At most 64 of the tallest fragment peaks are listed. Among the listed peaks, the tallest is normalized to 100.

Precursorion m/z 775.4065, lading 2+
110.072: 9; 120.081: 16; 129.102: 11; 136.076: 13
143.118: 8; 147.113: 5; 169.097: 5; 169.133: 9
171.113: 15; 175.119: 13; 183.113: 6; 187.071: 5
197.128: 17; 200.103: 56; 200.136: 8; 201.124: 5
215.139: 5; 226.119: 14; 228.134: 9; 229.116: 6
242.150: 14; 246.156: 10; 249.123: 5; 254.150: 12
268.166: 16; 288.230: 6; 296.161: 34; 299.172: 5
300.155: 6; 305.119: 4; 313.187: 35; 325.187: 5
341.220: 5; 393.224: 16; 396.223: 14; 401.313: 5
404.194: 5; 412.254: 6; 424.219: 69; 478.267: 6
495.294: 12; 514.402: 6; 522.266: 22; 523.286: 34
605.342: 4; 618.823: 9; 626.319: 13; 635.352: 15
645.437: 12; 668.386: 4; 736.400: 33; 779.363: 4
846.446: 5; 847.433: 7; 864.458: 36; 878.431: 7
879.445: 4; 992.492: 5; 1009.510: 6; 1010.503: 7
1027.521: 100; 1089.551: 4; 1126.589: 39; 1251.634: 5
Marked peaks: y1 at 175.12; y2 at 246.16; y3 at 393.22; y4 at 522.27; y5 at 635.35; y6 at 736.40; y7 at 864.46; y8 at 1027.52; y9 at 1126.59; b3 at 296.16; b4 at 424.22; b5 at 523.29; y7-H2O at 846.45; y7-NH3 at 847.43; y8-H2O at 1009.51; y8-NH3 at 1010.50; y10-H2O²⁺ at 618.82; a2 at 197.13; a3 at 268.17; a4 at 396.22; a5 at 495.29; AQ internal at 200.10; TI internal at 215.14; QV internal at 228.13; AQV internal at 299.17; IAQ internal at 313.19; IAQV internal at 412.25; immonium F at 120.08; immonium Y at 136.08
Possible peptides:
- [Gln->pyro-Glu]-QIAQVYQTIEFAR 0.99
Mods: cyclisation to pyroglutamate on the N-terminus
Molecular formula: C71H108N18O21
Calculated mass: 1548.7936 Da
Intensity explained: 72%
Source protein: Eukaryotic translation initiation factor 3 subunit A (PSYICH_LOCUS3804, A0A9P0CN51)
Location: 443-455
Residues the ladder does not order: Q1-A3

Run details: Organism: Psylliodes chrysocephalus. Experimental condition: material: whole body, adult females (pool of 4). enzyme=trypsin. The peptide ions were fragmented by HCD; the mass spectrometer was Q Exactive.